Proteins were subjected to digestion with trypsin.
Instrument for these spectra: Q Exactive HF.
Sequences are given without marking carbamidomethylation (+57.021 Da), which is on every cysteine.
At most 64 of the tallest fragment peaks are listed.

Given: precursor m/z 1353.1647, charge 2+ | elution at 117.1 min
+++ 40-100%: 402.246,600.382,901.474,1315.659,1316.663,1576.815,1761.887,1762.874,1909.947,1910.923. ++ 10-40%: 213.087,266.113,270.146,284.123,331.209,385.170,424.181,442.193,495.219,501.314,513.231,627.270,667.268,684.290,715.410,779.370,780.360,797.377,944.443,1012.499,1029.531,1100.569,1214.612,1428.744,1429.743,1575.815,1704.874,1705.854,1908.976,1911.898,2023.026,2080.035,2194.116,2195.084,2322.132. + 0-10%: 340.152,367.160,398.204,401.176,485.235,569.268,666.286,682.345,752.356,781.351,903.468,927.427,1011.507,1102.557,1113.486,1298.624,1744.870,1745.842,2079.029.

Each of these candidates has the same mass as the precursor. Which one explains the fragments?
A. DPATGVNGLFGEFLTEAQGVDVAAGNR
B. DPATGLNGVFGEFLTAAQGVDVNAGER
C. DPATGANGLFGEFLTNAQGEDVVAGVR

Option C.

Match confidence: 0.99
What each peak is:
- y3, 331.21
- y4, 402.25
- y5, 501.31
- y6, 600.38
- y7, 715.41
- y9, 901.47
- y10, 1029.53
- y11, 1100.57
- y12, 1214.61
- y13, 1315.66
- y14, 1428.74
- y15, 1575.82
- y17, 1761.89
- b2, 213.09
- b3, 284.12
- b4, 385.17
- b5, 442.19
- b6, 513.23
- b7, 627.27
- b8, 684.29
- b9, 797.38
- b10, 944.44
- y10-NH3, 1012.50
- y13-NH3, 1298.62
- b3-H2O, 266.11
- b4-H2O, 367.16
- b5-H2O, 424.18
- b6-H2O, 495.22
- b8-H2O, 666.29
- b8-NH3, 667.27
- b9-H2O, 779.37
- b10-NH3, 927.43
- b12-NH3, 1113.49
- a6, 485.24
- internal PAT, 270.15
- internal PATGA, 398.20
- y13 isotope, 1316.66
- y14 isotope, 1429.74
- y15 isotope, 1576.82